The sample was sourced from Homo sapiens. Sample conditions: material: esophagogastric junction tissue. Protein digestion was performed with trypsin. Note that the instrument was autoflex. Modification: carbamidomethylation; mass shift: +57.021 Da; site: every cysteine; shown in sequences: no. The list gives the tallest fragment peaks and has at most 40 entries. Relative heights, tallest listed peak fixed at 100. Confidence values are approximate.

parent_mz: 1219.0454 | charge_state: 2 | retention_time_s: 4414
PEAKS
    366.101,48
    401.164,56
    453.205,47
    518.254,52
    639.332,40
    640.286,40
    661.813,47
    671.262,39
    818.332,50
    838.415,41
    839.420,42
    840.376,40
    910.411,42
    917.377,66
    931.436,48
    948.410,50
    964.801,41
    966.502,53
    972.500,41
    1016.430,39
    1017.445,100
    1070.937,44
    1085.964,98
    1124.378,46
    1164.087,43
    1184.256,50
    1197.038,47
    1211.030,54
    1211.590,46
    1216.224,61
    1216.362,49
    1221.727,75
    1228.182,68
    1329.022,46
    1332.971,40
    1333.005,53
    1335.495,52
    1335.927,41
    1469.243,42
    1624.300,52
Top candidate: VLSEDEEDVDFDIIHNANDTF [80%]
Peak identities:
y7: 818.332
b8: 917.377
y8: 931.436
b9: 1016.430
b19^2: 1085.964